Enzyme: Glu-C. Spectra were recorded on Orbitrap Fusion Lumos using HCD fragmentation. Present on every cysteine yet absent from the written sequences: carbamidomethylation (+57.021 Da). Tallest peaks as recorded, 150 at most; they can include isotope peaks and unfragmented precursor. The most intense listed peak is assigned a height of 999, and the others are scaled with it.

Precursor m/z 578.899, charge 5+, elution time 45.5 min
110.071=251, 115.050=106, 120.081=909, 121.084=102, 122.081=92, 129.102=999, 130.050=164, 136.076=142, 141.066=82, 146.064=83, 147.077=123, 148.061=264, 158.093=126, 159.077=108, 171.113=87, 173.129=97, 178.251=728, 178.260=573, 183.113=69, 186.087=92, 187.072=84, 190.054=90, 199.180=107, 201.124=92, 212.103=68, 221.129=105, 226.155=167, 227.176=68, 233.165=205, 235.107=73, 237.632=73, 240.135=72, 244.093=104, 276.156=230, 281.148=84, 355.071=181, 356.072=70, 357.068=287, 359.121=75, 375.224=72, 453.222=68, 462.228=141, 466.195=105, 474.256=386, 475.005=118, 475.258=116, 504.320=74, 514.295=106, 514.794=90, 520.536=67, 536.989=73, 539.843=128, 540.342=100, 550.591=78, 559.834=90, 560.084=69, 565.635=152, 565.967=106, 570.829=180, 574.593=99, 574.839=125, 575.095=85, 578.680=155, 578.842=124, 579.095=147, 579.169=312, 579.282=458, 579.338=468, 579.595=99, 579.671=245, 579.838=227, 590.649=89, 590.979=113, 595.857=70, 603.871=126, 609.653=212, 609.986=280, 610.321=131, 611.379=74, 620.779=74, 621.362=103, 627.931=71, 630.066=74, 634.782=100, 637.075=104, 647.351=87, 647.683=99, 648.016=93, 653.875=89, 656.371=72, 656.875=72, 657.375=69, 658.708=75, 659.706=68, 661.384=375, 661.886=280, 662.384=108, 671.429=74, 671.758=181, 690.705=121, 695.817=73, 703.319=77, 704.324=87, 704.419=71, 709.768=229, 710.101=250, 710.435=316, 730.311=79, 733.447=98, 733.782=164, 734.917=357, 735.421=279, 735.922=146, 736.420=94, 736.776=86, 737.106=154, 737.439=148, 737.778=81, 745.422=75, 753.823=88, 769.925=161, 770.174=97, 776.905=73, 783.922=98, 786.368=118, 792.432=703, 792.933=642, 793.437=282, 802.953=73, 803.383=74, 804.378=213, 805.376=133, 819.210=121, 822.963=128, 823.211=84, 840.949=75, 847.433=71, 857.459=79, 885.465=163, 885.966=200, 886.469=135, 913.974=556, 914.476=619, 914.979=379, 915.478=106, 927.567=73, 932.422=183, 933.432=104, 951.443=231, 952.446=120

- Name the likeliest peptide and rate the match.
  VKSTN[Deamidated]GDTFLGGEDFDQALLRHIVKE [90%]

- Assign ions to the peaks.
  immonium F = 120.081, y(13)++ = 792.432, y(13)++ 13C = 792.933, y(16)++ 13C = 914.476, y(16)++ = 913.974, y(16)++ 13C2 = 914.979, y(11)++ = 661.384, y(12)++ = 734.917, y(13)++ 13C2 = 793.437, y(16)+++ 13C = 609.986, y(11)++ 13C = 661.886, y(12)++ 13C = 735.421, y(1)+ = 148.061, immonium H = 110.071, b(9)+ = 951.443, y(2)+ = 276.156, b(8)+ = 804.378, y(16)+++ = 609.653, y(15)++ 13C = 885.966, y(1)-H2O+ = 130.050, y(15)++ = 885.465, y(12)++ 13C2 = 735.922, y(15)++ 13C2 = 886.469, b(8)+ 13C = 805.376, y(16)+++ 13C2 = 610.321, y(9)++ = 539.843, y(10)++ = 603.871, b(9)+ 13C = 952.446, b(8)-H2O+ = 786.368, y(15)+++ 13C = 590.979, y(11)++ 13C2 = 662.384, y(16)++ 13C3 = 915.478, int(GGE) = 244.093, immonium F 13C = 121.084, y(9)++ 13C = 540.342, y(17)+++ 13C = 647.683, y(13)-NH3++ = 783.922, y(12)++ 13C3 = 736.420, y(17)+++ 13C2 = 648.016, y(15)+++ = 590.649, y(17)+++ = 647.351, int(GGED) = 359.121, y(8)++ = 504.320, y(3)+ = 375.224

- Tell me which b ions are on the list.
  b8 and b9.

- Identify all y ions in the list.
  y1, y2, y3, y8, y9, y10, y11, y12, y13, y15, y16 and y17.

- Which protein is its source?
  Stress-70 protein, mitochondrial (HSPA9, P38646), residues 264 to 289.

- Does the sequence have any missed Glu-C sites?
  Number missed: 1, directly after E13.